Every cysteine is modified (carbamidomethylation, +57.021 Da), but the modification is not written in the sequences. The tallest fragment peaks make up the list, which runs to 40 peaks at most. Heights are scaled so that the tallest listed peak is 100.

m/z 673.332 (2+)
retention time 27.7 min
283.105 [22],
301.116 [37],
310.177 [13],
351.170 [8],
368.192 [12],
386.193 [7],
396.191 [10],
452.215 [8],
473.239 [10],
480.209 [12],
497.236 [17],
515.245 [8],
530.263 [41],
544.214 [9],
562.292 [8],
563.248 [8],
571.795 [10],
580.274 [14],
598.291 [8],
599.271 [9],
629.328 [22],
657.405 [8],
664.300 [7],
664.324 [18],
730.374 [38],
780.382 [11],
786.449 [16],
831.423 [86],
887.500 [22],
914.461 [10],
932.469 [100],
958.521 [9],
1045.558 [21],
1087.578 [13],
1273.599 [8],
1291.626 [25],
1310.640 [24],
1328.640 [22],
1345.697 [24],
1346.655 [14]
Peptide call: EGNLTTTVGYYK
ID confidence: 0.99
Next best: n/a
Share of listed intensity explained: 62%
Source protein: TonB-dependent receptor (CCNA_03248, A0A0H3CB68)
Residues: 433-444
Measured neutral mass: 1344.649 Da
Order not shown by the fragments: E1-N3, Y11-K12
What each peak is: 310.177 (y2 +YK), 473.239 (y3 +Y), 530.263 (y4 +G), 629.328 (y5 +V), 730.374 (y6 +T), 831.423 (y7 +T), 932.469 (y8 +T), 1045.558 (y9 +L), 301.116 (b3 +EGN), 515.245 (b5 +LT), 914.461 (y8-H2O), 571.795 (y10-NH3++), 283.105 (b3-H2O), 396.191 (b4-H2O), 497.236 (b5-H2O), 598.291 (b6-H2O), 599.271 (b6-NH3), 664.324 (prec-H2O++)

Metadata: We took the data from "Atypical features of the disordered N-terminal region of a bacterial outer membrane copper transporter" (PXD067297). organism=Caulobacter vibrioides NA1000. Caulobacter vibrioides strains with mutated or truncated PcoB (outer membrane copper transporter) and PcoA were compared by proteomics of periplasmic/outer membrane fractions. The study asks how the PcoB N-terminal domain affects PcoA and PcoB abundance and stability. Proteolytic enzyme: trypsin. Mass spectrometer used: timsTOF Pro.